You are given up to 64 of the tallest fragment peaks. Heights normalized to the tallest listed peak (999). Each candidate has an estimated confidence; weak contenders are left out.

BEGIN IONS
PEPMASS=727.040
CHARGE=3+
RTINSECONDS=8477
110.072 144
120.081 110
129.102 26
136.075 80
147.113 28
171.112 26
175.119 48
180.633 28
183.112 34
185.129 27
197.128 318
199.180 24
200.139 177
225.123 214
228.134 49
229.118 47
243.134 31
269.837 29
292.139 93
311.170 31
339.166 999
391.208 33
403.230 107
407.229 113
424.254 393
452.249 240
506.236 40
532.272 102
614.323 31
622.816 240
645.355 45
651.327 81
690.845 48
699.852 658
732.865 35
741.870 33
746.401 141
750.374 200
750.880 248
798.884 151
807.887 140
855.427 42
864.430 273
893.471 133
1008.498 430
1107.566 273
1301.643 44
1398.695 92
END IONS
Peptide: [-17.0265]-QINIIDTPGHVDFTIEVER 0.80; else [-17.0265]-QINLIDTPGHVDFTIEVER 0.20
Leucine and isoleucine cannot be told apart here.
Observed mass: 2178.098 Da
Explained peaks (top candidate): b3 (339.166) | y12(2+) (699.852) | y8 (1008.498) | a4 (424.254) | a2 (197.128) | y9 (1107.566) | y15(2+) (864.430) | y13(2+) iso1 (750.880) | b4 (452.249) | y10(2+) (622.816) | b2 (225.123) | y13(2+) (750.374) | int. IN-CO (200.139) | y14-H2O(2+) (798.884) | immonium H (110.072) | y6 (746.401) | y14(2+) (807.887) | y7 (893.471) | immonium F (120.081) | y3 (403.230) | y4 (532.272) | int. PGH (292.139) | y12 (1398.695) | y11(2+) (651.327) | int. IN (228.134) | y1 (175.119) | y12-H2O(2+) (690.845) | int. ID (229.118) | y5 (645.355) | y11 (1301.643) | y15-H2O(2+) (855.427) | int. PGHVD (506.236) | y13-NH3(2+) (741.870) | int. PGHV (391.208) | int. IE (243.134) | a3 (311.170)

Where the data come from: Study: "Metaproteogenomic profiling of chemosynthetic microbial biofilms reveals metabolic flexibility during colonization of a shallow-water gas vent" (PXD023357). The sample: organism: microbial mat metagenome (Epsilon- and Gammaproteobacteria); material: filamentous microbial biofilm; setting: shallow-water marine gas vent, about 3 m depth; extract: total protein, Laemmli buffer and urea, in-gel trypsin digest; method: label-free nanoLC-MS/MS, C18, Q Exactive HF, data-dependent acquisition. Protease for the digest: trypsin.